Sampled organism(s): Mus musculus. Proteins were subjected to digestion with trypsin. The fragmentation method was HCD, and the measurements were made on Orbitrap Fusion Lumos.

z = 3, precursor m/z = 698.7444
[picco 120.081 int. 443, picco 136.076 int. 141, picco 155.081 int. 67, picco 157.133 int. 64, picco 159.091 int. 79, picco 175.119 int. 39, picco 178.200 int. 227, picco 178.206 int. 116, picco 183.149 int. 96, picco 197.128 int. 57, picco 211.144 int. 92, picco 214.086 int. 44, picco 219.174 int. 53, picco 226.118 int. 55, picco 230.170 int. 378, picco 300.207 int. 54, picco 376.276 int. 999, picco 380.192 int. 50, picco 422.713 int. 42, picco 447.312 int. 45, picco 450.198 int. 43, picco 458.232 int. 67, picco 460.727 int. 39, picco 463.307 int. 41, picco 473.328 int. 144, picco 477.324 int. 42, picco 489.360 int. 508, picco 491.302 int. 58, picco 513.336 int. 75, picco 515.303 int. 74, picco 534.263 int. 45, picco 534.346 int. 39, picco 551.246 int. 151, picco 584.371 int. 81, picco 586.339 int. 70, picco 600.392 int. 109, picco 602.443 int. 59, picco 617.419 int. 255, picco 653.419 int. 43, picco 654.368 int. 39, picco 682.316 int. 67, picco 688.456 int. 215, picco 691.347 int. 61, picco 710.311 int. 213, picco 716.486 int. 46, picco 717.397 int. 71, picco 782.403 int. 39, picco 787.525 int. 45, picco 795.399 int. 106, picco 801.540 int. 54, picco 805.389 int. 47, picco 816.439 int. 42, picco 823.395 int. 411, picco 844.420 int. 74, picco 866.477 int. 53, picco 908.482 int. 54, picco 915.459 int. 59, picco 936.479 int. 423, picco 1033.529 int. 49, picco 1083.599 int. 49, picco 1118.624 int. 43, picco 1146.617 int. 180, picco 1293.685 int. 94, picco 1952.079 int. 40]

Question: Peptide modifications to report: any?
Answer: Yes. Present: a TMT 6/10/11-plex tag on K16.

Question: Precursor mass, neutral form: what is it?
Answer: 2093.211 Da, from (m/z − 1.00728) × 3.

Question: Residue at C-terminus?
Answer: Residue: lysine (K).

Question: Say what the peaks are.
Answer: {"376.276": "y(1) +K(tmt)", "489.360": "y(2) +L", "617.419": "y(3) +Q", "688.456": "y(4) +A", "801.540": "y(5) +L", "710.311": "b(6)", "823.395": "b(7) +L", "936.479": "b(8) +L", "1033.529": "b(9) +P", "1146.617": "b(10) +L", "1293.685": "b(11) +F", "600.392": "y(3)-17", "805.389": "b(7)-18", "682.316": "a(6)", "795.399": "a(7)", "908.482": "a(8)", "1118.624": "a(10)", "183.149": "int(LP-28)", "211.144": "int(LP)", "380.192": "int(IEH)", "120.081": "immonium F", "230.170": "tag ion"}

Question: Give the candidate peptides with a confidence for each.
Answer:
1) DNTIEHLLPLFLAQLK(tmt) [99%]

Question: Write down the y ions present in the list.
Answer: y1, y2, y3, y4 and y5.

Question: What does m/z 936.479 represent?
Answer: The ion b(8) accounts for m/z 936.479: the first 8 residues (DNTIEHLL), charge 1+.

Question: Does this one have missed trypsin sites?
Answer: None present.